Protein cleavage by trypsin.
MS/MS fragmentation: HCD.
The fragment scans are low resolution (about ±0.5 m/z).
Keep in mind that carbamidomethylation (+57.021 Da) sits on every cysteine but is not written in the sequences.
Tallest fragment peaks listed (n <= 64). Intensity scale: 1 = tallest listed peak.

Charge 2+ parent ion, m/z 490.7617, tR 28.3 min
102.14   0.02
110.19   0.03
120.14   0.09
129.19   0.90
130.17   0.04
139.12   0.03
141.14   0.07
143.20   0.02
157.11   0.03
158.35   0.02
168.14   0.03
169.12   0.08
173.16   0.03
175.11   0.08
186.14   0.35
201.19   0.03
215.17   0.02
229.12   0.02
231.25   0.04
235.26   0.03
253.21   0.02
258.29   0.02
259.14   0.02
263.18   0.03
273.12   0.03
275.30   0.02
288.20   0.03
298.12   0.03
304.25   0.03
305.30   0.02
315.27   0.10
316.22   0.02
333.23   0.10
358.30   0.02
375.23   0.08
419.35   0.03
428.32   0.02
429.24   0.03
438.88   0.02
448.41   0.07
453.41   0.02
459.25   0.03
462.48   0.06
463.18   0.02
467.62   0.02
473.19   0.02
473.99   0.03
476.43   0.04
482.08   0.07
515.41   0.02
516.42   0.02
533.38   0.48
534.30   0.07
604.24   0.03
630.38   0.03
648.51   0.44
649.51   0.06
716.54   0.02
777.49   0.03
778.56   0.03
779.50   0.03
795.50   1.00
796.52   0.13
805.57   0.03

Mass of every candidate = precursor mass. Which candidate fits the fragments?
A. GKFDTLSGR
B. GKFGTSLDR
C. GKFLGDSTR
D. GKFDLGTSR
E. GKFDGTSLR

Choice E, GKFDGTSLR. Compare the matched b and y ions: 10 for A, 6 for B, 6 for C, 8 for D and 12 for E.

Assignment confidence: 0.99
Assigned peaks: immonium F at 120.14, b2-H2O at 168.14, b2-NH3 at 169.12, y1 at 175.11, b2 at 186.14, y2 at 288.20, b3-H2O at 315.27, b3 at 333.23, y3 at 375.23, b4 at 448.41, y4 at 476.43, y5-NH3 at 516.42, y5 at 533.38, y5 isotope at 534.30, y6-H2O at 630.38, y6 at 648.51, y6 isotope at 649.51, y7-H2O at 777.49, y7 at 795.50, y7 isotope at 796.52